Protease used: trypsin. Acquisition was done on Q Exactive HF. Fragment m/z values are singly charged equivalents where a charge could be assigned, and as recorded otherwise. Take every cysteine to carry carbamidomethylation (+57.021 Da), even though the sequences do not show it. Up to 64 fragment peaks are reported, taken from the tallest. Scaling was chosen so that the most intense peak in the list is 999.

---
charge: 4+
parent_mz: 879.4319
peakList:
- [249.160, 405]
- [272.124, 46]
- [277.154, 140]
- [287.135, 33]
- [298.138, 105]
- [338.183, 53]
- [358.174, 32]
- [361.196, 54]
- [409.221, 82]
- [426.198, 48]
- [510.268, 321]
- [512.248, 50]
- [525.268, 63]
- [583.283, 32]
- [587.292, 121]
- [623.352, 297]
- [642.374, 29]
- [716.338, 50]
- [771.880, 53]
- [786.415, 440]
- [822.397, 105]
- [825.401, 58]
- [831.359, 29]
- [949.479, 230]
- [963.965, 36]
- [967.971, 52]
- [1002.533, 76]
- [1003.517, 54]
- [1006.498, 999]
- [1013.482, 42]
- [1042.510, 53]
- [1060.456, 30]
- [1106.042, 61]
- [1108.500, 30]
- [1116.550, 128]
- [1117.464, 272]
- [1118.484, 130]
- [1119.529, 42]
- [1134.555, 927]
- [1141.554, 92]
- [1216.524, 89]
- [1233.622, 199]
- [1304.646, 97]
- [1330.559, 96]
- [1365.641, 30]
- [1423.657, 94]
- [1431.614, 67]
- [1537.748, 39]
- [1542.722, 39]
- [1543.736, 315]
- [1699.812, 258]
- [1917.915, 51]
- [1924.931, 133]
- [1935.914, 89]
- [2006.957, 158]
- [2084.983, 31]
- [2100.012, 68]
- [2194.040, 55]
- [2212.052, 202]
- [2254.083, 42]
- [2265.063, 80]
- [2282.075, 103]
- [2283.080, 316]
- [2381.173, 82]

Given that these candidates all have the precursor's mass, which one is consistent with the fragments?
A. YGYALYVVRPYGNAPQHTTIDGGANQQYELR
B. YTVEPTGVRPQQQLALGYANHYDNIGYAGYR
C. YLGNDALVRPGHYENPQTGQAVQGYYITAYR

The peptide is YLGNDALVRPGHYENPQTGQAVQGYYITAYR (C). Per candidate, the matched b and y ions number 0 for A, 3 for B and 19 for C.

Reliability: 99%
Interpreted peaks: 249.160 -> a(2); 277.154 -> b(2); 287.135 -> QTG internal; 338.183 -> y(2); 358.174 -> TGQA internal; 409.221 -> y(3); 510.268 -> y(4); 512.248 -> PQTGQ internal; 583.283 -> PQTGQA internal; 623.352 -> y(5); 786.415 -> y(6); 949.479 -> y(7); 1002.533 -> b(9); 1006.498 -> y(8); 1013.482 -> b(18)^2; 1106.042 -> b(20)^2; 1116.550 -> y(9)-H2O; 1134.555 -> y(9); 1141.554 -> b(21)^2; 1233.622 -> y(10); 1304.646 -> y(11); 1699.812 -> b(15); 1924.931 -> b(17); 2194.040 -> b(20)-NH3; 2265.063 -> b(21)-NH3; 2282.075 -> b(21); 2381.173 -> b(22)